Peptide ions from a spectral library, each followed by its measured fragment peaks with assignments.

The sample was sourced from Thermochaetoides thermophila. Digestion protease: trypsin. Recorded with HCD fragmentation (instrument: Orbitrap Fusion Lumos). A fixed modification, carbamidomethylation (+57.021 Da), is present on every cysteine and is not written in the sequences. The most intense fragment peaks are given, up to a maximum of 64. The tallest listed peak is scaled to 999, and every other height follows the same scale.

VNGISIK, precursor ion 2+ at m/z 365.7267
1. 180.065 | 15
2. 186.124 | 102 [a2]
3. 197.092 | 242 [b2-NH3]
4. 198.124 | 12
5. 201.123 | 81 [internal IS]
6. 213.123 | 15
7. 214.118 | 152 [b2]
8. 214.129 | 13
9. 223.108 | 30
10. 226.119 | 23
11. 230.170 | 23
12. 240.134 | 207 [internal GIS-H2O]
13. 242.186 | 32 [y2-H2O]
14. 250.118 | 21
15. 254.113 | 13 [b3-NH3]
16. 257.161 | 55
17. 258.145 | 249 [internal GIS]
18. 258.160 | 14
19. 260.197 | 287 [y2]
20. 267.145 | 15
21. 268.129 | 77
22. 269.156 | 13
23. 271.140 | 75 [b3]
24. 272.171 | 20
25. 285.156 | 256 [internal NGI]
26. 298.674 | 18
27. 299.166 | 25
28. 308.197 | 14
29. 309.156 | 22
30. 313.697 | 17
31. 319.140 | 41
32. 321.192 | 30
33. 325.223 | 57
34. 327.167 | 27
35. 329.218 | 28 [y3-H2O]
36. 336.167 | 13
37. 337.151 | 195
38. 339.202 | 131
39. 343.234 | 32
40. 347.229 | 765 [y3]
41. 353.218 | 81
42. 354.177 | 358
43. 355.161 | 177
44. 371.230 | 14 [internal GISI]
45. 372.188 | 175 [internal NGIS]
46. 408.226 | 12
47. 422.240 | 88
48. 439.266 | 33
49. 440.251 | 32
50. 450.234 | 66
51. 457.278 | 18
52. 460.313 | 108 [y4]
53. 467.261 | 51
54. 468.245 | 12
55. 482.296 | 28
56. 485.273 | 15
57. 499.325 | 15 [y5-H2O]
58. 517.334 | 676 [y5]
59. 527.317 | 19
60. 596.340 | 100
61. 597.332 | 29
62. 613.367 | 37 [y6-H2O]
63. 614.350 | 628 [y6-NH3]
64. 631.376 | 999 [y6]
Match confidence: secure

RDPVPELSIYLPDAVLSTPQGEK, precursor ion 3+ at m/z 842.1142
1. 197.128 | 92
2. 213.087 | 149
3. 226.118 | 66 [b4-NH3++]
4. 254.149 | 120
5. 257.095 | 102
6. 274.122 | 268
7. 276.118 | 93
8. 284.124 | 182 [internal PDA]
9. 325.186 | 158
10. 383.192 | 114 [internal PDAV]
11. 426.234 | 103
12. 430.244 | 138
13. 438.732 | 174 [b8-H2O++]
14. 447.736 | 77 [b8++]
15. 454.230 | 74
16. 468.255 | 178 [b4]
17. 495.275 | 108 [b9-H2O++]
18. 558.288 | 428 [y5]
19. 569.256 | 95
20. 586.266 | 97
21. 606.833 | 105
22. 607.338 | 140
23. 621.321 | 77 [y12++]
24. 653.341 | 116
25. 654.343 | 238
26. 659.333 | 78 [y6]
27. 694.352 | 103 [b6]
28. 696.394 | 71
29. 704.394 | 462
30. 704.896 | 477
31. 705.397 | 999
32. 729.289 | 122
33. 746.366 | 284 [y7]
34. 785.413 | 142
35. 814.377 | 119
36. 859.451 | 299 [y8]
37. 869.469 | 157
38. 876.456 | 268 [b8-H2O]
39. 894.464 | 149 [b8]
40. 958.518 | 90 [y9]
41. 969.514 | 130
42. 970.520 | 216
43. 971.520 | 261
44. 979.554 | 91 [a9]
45. 1007.552 | 380 [b9]
46. 1029.561 | 116 [y10]
47. 1083.603 | 175
48. 1085.606 | 169
49. 1144.580 | 80 [y11]
50. 1154.636 | 68
51. 1155.646 | 97
52. 1170.612 | 329 [b10]
53. 1210.657 | 126
54. 1211.659 | 319
55. 1212.662 | 343
56. 1213.664 | 390
57. 1241.635 | 619 [y12]
58. 1255.705 | 161 [a11]
59. 1283.697 | 344 [b11]
60. 1311.732 | 70
61. 1312.730 | 91
62. 1407.779 | 306
63. 1408.783 | 442
64. 1409.786 | 838
Match confidence: secure

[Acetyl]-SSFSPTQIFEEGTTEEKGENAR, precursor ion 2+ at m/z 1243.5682
1. 199.071 | 172 [b2-H2O]
2. 216.134 | 203
3. 248.205 | 158
4. 302.597 | 168
5. 309.155 | 285 [internal PTQ-H2O]
6. 327.166 | 672 [internal PTQ]
7. 346.138 | 148 [b3-H2O]
8. 364.151 | 245 [b3]
9. 375.643 | 178
10. 414.198 | 174 [internal SPTQ]
11. 433.172 | 183 [b4-H2O]
12. 451.179 | 402 [b4]
13. 472.713 | 165
14. 530.317 | 170
15. 546.262 | 494 [y5]
16. 595.574 | 196
17. 674.352 | 300 [y6]
18. 803.399 | 279 [y7]
19. 811.544 | 202
20. 890.425 | 258 [b8]
21. 932.442 | 242 [y8]
22. 1018.478 | 308 [y18++]
23. 1018.982 | 999
24. 1033.490 | 213 [y9]
25. 1191.561 | 890 [y11]
26. 1234.571 | 238 [precursor-H2O++]
27. 1281.368 | 194
28. 1320.599 | 427 [y12]
29. 1449.641 | 285 [y13]
30. 1524.157 | 180
31. 1596.712 | 770 [y14]
32. 1709.789 | 511 [y15]
33. 1890.863 | 182
34. 1897.377 | 191
Match confidence: secure